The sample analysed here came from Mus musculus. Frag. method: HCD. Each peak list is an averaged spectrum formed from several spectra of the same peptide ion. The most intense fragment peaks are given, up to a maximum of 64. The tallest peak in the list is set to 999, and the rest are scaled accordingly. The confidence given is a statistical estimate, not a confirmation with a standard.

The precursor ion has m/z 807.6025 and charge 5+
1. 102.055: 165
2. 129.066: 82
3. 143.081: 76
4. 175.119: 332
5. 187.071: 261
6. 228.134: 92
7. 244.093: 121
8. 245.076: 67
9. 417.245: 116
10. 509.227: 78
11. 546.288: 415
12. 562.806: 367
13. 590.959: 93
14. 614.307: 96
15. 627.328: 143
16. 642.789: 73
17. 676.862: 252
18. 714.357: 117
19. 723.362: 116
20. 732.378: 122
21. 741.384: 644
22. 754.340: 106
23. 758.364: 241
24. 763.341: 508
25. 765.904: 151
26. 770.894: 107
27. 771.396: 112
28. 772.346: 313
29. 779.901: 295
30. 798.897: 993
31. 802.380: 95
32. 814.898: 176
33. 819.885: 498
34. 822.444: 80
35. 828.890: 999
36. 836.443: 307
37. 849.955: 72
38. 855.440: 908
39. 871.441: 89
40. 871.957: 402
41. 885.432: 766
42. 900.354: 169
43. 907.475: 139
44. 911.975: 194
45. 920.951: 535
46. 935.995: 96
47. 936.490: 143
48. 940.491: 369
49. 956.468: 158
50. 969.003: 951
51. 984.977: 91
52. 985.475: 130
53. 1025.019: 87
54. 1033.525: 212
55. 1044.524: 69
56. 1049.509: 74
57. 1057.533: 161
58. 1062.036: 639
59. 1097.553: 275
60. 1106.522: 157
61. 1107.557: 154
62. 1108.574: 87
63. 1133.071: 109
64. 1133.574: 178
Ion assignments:
y1: 175.12
y3: 417.25
y4: 546.29
y6: 758.36
y9^2: 562.81
y10^2: 627.33
y11^2: 676.86
y12^2: 741.38
y13^2: 798.90
y14^2: 855.44
y15^2: 911.98
y16^2: 940.49
y17^2: 969.00
y18^2: 1033.53
y19^2: 1062.04
y20^2: 1097.55
y21^2: 1133.07
b6: 900.35
b9^2: 642.79
b12^2: 772.35
b13^2: 828.89
b14^2: 885.43
b15^2: 920.95
b15^3: 614.31
b16^2: 956.47
b17^2: 984.98
b18^2: 1049.51
b20^2: 1106.52
y12-18^2: 732.38
y18-17^2: 1025.02
b6-98: 802.38
b12-98^2: 723.36
b12-18^2: 763.34
b13-98^2: 779.90
b13-18^2: 819.89
b14-98^2: 836.44
b15-98^2: 871.96
b16-98^2: 907.48
b17-98^2: 936.00
b20-98^2: 1057.53
int. AG: 129.07
int. AA: 143.08
int. DA: 187.07
int. GGL: 228.13
int. GEG: 244.09
int. ED: 245.08
imm(E): 102.06
b17-98^2+i: 936.49
b17^2+i: 985.48
y21^2+i: 1133.57
Assignment: [iTRAQ4plex]-RTS[Phospho]SEDLRDATSLLAAGEGGLLDEVEPLRPDELER (confidence 40%); alternatively [iTRAQ4plex]-RTSS[Phospho]EDLRDATSLLAAGEGGLLDEVEPLRPDELER (confidence 40%); alternatively [iTRAQ4plex]-RT[Phospho]SSEDLRDATSLLAAGEGGLLDEVEPLRPDELER (confidence 15%)
Protein match: SLAIN motif-containing protein 2 (Slain2, Q8CI08)
Location: 85-119
Species: Mus musculus